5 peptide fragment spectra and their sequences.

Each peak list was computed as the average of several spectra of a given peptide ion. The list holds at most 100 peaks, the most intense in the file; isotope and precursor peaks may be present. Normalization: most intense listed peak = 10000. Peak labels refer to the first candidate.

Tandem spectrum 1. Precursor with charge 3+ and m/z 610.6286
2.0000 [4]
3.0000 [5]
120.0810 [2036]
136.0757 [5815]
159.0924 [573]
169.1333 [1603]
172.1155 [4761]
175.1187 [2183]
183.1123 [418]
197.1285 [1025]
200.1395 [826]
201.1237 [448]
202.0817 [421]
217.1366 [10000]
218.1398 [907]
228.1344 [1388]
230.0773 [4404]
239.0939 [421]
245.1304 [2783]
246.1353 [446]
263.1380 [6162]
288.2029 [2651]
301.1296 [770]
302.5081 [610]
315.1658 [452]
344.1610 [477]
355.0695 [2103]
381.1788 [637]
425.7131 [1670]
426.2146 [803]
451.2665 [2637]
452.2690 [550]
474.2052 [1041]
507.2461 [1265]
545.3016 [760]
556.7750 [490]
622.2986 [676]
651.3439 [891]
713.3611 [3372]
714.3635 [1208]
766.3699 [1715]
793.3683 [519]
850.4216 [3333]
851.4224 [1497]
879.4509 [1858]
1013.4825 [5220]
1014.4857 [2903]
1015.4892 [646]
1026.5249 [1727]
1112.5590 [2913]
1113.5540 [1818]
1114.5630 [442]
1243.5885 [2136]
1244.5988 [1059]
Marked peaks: y1 (175.1187), y3 (451.2665), y5 (713.3611), y6 (850.4216), y6^2 (425.7131), y7 (1013.4825), y7^2 (507.2461), y8 (1112.5590), y8^2 (556.7750), y9 (1243.5885), y9^2 (622.2986), y12^2 (793.3683), b2 (245.1304), b4 (474.2052), a2 (217.1366), internal NL-CO (200.1395), internal DN-CO (202.0817), internal NL (228.1344), internal DN (230.0773), internal VY (263.1380), internal YH (301.1296), imm(F) (120.0810), imm(Y) (136.0757), a2 M+1 (218.1398), b2 M+1 (246.1353), y6^2 M+1 (426.2146), y3 M+1 (452.2690), y5 M+1 (714.3635), y6 M+1 (851.4224), y7 M+1 (1014.4857), y7 M+2 (1015.4892), y8 M+1 (1113.5540), y8 M+2 (1114.5630), y9 M+1 (1244.5988)
Best hit: MLDNLMVYHFDLYR - very high

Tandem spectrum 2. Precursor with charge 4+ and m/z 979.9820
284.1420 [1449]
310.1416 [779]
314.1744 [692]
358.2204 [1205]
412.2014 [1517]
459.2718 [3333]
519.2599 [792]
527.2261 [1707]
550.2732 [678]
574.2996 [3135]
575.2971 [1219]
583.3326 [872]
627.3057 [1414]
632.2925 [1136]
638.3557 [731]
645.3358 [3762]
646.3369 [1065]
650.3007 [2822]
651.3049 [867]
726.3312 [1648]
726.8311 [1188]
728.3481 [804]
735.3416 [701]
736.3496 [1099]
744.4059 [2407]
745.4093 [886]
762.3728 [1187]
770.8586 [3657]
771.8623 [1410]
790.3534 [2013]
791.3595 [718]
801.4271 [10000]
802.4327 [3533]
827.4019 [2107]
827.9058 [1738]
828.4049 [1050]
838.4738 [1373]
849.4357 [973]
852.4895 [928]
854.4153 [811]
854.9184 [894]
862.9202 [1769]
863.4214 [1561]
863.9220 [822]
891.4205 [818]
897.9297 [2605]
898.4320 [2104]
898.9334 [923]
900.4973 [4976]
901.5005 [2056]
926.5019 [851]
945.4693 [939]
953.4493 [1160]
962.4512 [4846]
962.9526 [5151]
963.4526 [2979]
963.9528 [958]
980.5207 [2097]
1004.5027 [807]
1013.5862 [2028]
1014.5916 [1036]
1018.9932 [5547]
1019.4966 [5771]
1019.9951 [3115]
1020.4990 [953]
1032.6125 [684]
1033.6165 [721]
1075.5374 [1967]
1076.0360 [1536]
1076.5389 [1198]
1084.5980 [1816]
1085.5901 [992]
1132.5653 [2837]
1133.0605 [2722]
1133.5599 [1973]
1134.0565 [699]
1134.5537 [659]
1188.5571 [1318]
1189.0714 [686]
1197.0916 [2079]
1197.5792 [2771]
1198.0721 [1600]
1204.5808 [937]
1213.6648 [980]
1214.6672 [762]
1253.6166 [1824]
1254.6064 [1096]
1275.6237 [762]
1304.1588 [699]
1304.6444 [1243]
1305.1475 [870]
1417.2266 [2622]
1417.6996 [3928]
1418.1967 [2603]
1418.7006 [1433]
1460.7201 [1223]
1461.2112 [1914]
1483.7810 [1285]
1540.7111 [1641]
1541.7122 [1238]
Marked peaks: y6 (790.3534), y14^2 (854.4153), y15^2 (897.9297), y16^2 (962.4512), y17^2 (1018.9932), y18^2 (1075.5374), y19^2 (1132.5653), y20^2 (1197.0916), y21^2 (1253.6166), y22^2 (1304.1588), y24^2 (1417.2266), y25^2 (1460.7201), b3 (358.2204), y16-H2O^2 (953.4493), y20-NH3^2 (1188.5571), internal PWQ (412.2014), internal PWQD (527.2261), y6 M+1 (791.3595), y14^2 M+1 (854.9184), y15^2 M+1 (898.4320), y15^2 M+2 (898.9334), y16^2 M+1 (962.9526), y16^2 M+2 (963.4526), y16^2 M+3 (963.9528), y17^2 M+1 (1019.4966), y17^2 M+2 (1019.9951), y17^2 M+3 (1020.4990), y18^2 M+1 (1076.0360), y18^2 M+2 (1076.5389), y19^2 M+1 (1133.0605), y19^2 M+2 (1133.5599), y19^2 M+3 (1134.0565), y20-NH3^2 M+1 (1189.0714), y20^2 M+1 (1197.5792), y20^2 M+2 (1198.0721), y22^2 M+1 (1304.6444), y22^2 M+2 (1305.1475), y25^2 M+1 (1461.2112)
Best hit: MLIPWQDLSPETLENLIESFVLREGTDYGEHER - very high

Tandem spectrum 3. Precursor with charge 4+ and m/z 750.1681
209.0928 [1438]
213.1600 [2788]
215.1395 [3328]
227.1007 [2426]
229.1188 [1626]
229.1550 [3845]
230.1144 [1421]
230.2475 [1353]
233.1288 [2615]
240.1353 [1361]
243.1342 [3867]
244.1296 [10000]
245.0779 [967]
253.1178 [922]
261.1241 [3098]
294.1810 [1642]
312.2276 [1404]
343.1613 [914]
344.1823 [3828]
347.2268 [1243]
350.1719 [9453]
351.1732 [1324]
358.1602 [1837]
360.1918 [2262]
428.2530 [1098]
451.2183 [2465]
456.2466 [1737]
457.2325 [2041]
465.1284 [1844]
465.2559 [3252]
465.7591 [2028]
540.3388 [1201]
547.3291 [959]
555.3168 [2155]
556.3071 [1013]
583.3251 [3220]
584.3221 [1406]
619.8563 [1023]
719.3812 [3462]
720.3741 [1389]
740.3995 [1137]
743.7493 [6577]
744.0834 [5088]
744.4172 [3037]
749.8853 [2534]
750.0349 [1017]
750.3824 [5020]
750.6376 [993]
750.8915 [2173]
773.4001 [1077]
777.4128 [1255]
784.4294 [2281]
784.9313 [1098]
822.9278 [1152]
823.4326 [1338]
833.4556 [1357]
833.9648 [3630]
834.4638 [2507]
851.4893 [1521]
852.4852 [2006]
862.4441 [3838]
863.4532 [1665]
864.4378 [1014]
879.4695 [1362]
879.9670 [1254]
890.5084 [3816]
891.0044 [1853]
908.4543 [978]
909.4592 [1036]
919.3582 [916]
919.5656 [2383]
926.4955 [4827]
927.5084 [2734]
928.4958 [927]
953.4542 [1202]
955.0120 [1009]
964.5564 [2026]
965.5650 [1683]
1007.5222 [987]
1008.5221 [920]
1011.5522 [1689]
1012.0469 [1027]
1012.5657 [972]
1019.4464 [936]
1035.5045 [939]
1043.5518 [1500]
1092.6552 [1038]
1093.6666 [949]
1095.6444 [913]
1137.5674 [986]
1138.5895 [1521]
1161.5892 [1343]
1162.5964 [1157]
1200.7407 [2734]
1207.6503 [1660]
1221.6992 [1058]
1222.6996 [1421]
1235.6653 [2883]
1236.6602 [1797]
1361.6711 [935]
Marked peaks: y7 (862.4441), y10 (1161.5892), y12 (1361.6711), y14^2 (773.4001), y15^2 (822.9278), y16^2 (879.4695), b2 (213.1600), b3 (312.2276), b13-H2O (1222.6996), y15^2 M+1 (823.4326), y7 M+1 (863.4532), y16^2 M+1 (879.9670), y10 M+1 (1162.5964)
Best hit: LVVLSASAGITN(deam)LLVALAEGLEPGERFEK - high

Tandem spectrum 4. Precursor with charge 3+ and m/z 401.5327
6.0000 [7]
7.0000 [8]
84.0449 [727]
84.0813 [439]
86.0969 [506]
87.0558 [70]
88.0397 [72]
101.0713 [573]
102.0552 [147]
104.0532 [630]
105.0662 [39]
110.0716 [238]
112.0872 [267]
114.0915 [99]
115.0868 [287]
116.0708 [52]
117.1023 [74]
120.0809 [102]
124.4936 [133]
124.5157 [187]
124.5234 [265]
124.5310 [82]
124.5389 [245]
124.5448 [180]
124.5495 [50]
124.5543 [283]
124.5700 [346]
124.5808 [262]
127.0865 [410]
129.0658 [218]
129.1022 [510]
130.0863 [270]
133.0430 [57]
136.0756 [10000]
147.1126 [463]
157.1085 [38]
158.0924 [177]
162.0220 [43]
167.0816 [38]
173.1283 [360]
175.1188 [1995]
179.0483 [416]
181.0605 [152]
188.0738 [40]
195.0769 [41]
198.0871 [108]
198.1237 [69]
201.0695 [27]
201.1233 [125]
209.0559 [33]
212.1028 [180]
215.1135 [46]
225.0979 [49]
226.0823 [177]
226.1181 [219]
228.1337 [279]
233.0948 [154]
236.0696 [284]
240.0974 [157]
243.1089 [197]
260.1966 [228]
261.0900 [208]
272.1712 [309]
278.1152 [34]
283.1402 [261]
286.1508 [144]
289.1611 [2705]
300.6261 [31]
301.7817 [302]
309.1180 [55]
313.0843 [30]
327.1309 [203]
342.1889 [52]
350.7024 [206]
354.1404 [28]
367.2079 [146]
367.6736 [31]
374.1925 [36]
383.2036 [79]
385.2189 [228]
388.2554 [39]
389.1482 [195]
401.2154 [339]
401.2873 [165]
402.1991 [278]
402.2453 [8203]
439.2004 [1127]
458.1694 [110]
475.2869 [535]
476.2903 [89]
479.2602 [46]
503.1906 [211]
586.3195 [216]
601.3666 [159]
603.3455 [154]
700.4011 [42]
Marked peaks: y1 (147.1126), y2 (260.1966), y3 (388.2554), y4 (475.2869), y5 (603.3455), y6 (700.4011), y6^2 (350.7024), b2 (261.0900), b3 (389.1482), b4 (503.1906), y1-H2O (129.1022), y1-NH3 (130.0863), y5-NH3 (586.3195), y6-NH3^2 (342.1889), a2 (233.0948), imm(E-H2O) (84.0449), imm(K-NH3) (84.0813), imm(L/I) (86.0969), imm(N) (87.0558), imm(Q) (101.0713), imm(E) (102.0552), imm(M) (104.0532), y4 M+1 (476.2903)
Best hit: MEQNPQSQLK - high

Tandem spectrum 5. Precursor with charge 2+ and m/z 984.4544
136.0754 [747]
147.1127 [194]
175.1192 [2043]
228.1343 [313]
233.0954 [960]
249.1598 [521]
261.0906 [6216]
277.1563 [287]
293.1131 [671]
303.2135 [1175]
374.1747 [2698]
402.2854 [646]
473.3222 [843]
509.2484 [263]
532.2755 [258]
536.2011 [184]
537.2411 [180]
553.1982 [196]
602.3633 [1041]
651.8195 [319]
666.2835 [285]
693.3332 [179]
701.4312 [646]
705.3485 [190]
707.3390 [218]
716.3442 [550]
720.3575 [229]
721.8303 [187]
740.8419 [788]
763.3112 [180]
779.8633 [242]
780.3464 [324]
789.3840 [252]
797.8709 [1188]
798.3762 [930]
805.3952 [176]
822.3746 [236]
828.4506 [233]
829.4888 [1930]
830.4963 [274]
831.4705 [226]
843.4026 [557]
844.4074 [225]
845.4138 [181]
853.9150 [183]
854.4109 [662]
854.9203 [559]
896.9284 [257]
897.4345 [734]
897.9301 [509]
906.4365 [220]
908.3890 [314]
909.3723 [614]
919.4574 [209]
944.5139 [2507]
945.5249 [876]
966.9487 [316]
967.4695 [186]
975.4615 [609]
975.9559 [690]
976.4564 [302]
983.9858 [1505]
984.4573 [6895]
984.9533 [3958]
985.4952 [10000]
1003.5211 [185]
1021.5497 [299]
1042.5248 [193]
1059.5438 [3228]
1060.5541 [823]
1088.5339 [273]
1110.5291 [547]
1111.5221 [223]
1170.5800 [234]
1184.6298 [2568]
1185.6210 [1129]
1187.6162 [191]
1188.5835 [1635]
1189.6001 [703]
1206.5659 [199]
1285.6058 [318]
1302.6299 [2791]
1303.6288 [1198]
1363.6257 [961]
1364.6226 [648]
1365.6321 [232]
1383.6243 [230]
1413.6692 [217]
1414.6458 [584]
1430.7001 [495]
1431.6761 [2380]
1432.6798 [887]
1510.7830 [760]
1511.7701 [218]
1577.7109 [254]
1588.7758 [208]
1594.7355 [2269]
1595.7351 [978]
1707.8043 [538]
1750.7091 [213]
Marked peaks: y1 (175.1192), y2 (303.2135), y3 (402.2854), y4 (473.3222), y5 (602.3633), y6 (701.4312), y7 (829.4888), y8 (944.5139), y9 (1059.5438), y10 (1188.5835), y11 (1302.6299), y11^2 (651.8195), y12 (1431.6761), y12^2 (716.3442), y13 (1594.7355), y13^2 (797.8709), y14 (1707.8043), y14^2 (854.4109), b2 (261.0906), b3 (374.1747), b4 (537.2411), b5 (666.2835), b7 (909.3723), y9-NH3 (1042.5248), y10-H2O (1170.5800), y11-NH3 (1285.6058), y12-H2O (1413.6692), y12-NH3 (1414.6458), y12-H2O^2 (707.3390), y13-NH3 (1577.7109), a2 (233.0954), a4 (509.2484), prec-H2O^2 (975.4615), prec^2 (984.4573), internal QV (228.1343), internal IY-CO (249.1598), internal IY (277.1563), internal YE (293.1131), internal YENE (536.2011), imm(Y) (136.0754), y13^2 M+1 (798.3762), y7 M+1 (830.4963), y14^2 M+1 (854.9203), y8 M+1 (945.5249), prec-H2O^2 M+1 (975.9559), prec-H2O^2 M+2 (976.4564), prec^2 M+1 (984.9533), y9 M+1 (1060.5541), y10 M+1 (1189.6001), y11 M+1 (1303.6288), y12 M+1 (1432.6798), y13 M+1 (1595.7351)
Best hit: MEIYENEN(deam)DQVEAVKR - very high

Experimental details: Sample origin: Escherichia coli. Fragmentation | HCD.